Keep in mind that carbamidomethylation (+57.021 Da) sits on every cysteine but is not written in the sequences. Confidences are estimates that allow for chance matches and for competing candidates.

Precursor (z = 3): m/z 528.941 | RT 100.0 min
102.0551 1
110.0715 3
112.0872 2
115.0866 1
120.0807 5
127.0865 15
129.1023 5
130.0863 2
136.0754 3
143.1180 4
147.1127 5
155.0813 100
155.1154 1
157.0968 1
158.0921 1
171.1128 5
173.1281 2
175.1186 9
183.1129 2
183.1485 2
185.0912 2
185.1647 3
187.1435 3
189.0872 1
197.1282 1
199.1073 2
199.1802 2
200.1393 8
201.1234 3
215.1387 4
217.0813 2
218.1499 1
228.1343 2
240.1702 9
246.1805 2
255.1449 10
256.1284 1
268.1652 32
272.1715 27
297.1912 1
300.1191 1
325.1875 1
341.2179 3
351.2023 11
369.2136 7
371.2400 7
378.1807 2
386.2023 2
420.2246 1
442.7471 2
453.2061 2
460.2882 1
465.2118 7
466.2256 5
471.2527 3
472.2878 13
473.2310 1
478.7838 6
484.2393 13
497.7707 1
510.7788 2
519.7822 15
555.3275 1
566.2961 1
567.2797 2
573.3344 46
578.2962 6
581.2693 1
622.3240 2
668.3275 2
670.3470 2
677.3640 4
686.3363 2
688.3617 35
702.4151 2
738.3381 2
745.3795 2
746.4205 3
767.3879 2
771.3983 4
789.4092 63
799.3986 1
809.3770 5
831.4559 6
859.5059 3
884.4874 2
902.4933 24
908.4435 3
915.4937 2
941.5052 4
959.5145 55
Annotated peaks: 175.12 y1+; 272.17 y2+; 371.24 y3+; 472.29 y4+; 573.33 y5+; 688.36 y6+; 789.41 y7+; 902.49 y8+; 959.51 y9+; 158.09 y1-NH3+; 255.14 y2-NH3+; 228.13 y4-NH3++; 555.33 y5-H2O+; 670.35 y6-H2O+; 771.40 y7-H2O+; 386.20 y7-H2O++; 884.49 y8-H2O+; 442.75 y8-H2O++; 941.51 y9-H2O+; 471.25 y9-H2O++; 519.78 y10-H2O++; 256.13 b4-H2O++; 127.09 internal PG-CO; 143.12 internal GL-CO; 155.08 internal PG; 171.11 internal GL; 173.13 internal TV-CO; 183.11 internal TV-H2O; 187.14 internal LT-CO; 189.09 internal TD-CO; 197.13 internal VP; 201.12 internal TV; 215.14 internal LT; 217.08 internal TD; 268.17 internal IPG; 369.21 internal PGLT; 484.24 internal PGLTD; 102.06 imm E; 112.09 imm R-NH3
Sequence: [+43.0058]-EKDIPGLTDTTVPR
Chance of being right: 0.90
Mods: carbamylation on the N-terminus; Formula: C67H113N19O25; Backbone bonds with an ion: 9 of 13; Neutral mass: 1583.801 Da

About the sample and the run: Species sampled: Homo sapiens. Recorded for this sample: strain: primary erythroid progenitor (CFU-E) cells; material: whole cell lysate; clinical group: healthy donor; treatment: unstimulated, growth factor deprived; method: label-free LC-MS/MS, Q Exactive. Ions fragmented via HCD.